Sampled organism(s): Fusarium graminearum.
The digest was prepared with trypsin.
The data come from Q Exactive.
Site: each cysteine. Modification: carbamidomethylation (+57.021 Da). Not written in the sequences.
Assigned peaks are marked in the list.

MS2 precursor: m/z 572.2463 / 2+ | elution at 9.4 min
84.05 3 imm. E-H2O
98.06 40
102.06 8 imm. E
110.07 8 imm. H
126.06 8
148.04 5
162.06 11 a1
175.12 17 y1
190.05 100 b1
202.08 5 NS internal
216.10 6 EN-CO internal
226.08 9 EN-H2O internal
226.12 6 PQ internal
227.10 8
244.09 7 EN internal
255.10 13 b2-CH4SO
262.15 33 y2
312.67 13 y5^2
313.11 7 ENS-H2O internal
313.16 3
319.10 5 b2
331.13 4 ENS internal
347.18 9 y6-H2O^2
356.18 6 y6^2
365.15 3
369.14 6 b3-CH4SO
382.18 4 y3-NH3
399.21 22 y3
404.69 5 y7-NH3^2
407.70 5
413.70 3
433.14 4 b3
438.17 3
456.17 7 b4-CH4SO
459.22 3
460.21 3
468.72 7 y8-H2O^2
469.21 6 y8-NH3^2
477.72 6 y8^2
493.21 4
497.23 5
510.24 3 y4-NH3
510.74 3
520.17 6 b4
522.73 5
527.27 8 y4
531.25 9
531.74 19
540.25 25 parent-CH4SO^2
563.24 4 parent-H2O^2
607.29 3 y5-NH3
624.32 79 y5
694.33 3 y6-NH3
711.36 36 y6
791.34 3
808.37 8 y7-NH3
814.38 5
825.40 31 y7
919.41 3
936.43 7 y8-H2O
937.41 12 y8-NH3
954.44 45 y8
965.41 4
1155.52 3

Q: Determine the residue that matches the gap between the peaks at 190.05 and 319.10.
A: A difference of 129.05 is observed; it matches glutamate (E), residue mass 129.04.

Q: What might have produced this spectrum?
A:
1) [+42.0106]-M[+15.9949]ENSPQHSR, 0.99